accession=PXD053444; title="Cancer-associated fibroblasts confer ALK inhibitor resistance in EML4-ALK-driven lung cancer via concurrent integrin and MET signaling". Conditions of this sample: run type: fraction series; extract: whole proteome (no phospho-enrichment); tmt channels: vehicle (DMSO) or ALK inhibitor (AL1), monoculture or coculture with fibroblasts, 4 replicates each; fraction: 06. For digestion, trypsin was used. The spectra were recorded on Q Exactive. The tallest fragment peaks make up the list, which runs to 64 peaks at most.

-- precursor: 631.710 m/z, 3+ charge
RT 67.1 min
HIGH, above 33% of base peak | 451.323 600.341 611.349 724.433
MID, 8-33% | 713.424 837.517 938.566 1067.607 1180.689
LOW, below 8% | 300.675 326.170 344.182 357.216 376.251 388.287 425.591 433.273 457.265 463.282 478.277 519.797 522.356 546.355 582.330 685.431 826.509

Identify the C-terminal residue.
Lysine (K).

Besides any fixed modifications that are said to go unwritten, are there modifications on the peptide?
Yes. To be listed: a TMTpro tag on the N-terminus, carbamidomethylation on C10 and a TMTpro tag on K11.

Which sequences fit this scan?
(tmtpro)-ASHLLETLLC(cam)K(tmtpro)
ID confidence: 0.99

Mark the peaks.
y2 at 611.35 | y3 at 724.43 | b3 at 600.34 | y1 at 451.32 | y5 at 938.57 | y4 at 837.52 | b4 at 713.42 | y6 at 1067.61 | y7 at 1180.69 | b7-H2O(2+) at 519.80 | b4(2+) at 357.22 | b3(2+) at 300.68 | b5 at 826.51 | b2 at 463.28 | LET-H2O internal at 326.17 | b1 at 376.25 | LET internal at 344.18 | a4 at 685.43 | b3-H2O at 582.33 | b6(2+) at 478.28 | LLET internal at 457.27